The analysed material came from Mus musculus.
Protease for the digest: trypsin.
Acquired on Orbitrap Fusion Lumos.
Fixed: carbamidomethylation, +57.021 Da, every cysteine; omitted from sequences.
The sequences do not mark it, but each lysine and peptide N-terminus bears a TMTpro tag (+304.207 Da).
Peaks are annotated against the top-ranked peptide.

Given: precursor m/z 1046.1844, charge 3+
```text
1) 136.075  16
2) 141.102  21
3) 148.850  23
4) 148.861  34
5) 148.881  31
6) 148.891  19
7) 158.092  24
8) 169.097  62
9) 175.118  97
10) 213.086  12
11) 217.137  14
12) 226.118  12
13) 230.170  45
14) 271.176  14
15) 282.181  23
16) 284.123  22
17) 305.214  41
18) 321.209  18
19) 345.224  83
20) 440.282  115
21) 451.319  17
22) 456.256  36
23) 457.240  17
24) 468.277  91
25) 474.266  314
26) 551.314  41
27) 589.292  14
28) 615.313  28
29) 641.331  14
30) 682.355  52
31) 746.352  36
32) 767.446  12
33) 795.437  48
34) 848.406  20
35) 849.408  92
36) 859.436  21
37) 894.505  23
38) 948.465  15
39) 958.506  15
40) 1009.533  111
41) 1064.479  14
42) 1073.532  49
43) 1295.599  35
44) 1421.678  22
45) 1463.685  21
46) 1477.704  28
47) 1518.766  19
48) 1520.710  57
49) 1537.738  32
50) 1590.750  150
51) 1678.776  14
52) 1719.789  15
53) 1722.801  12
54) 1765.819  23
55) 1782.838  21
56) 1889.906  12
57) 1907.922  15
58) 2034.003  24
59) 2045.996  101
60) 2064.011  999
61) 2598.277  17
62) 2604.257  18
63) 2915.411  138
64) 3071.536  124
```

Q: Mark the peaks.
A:
175.118	y1 +R
345.224	y3 +GL
474.266	y4 +E
589.292	y5 +D
849.408	y7 +PY
1537.738	y14
848.406	y16 2+ +SA
1782.838	y17 +S
948.465	y18 2+ +I
2064.011	y20 +PA
468.277	b1 +Y
615.313	b2 +M[Oxidation]
746.352	b3 +M
859.436	b4 +I
958.506	b5 +V
1073.532	b6 +D
158.092	y1-NH3
271.176	y2-NH3
456.256	y4-H2O
457.240	y4-NH3
1295.599	y11-NH3
1463.685	y13-NH3
1520.710	y14-NH3
1590.750	y15-H2O
1678.776	y16-NH3
1765.819	y17-NH3
2045.996	y20-H2O
551.314	b2-CH4SO
682.355	b3-CH4SO
795.437	b4-CH4SO
894.505	b5-CH4SO
1009.533	b6-CH4SO
440.282	a1
141.102	int PA-CO
169.097	int PA
213.086	int DP
226.118	int AGP
282.181	int PAI
284.123	int DPA
136.075	imm Y
305.214	cleaved tag

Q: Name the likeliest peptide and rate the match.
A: YM[Oxidation]MIVDPAISSAGPAGSYRPYDEGLR [good]; else YMM[Oxidation]IVDPAISSAGPAGSYRPYDEGLR [speculative]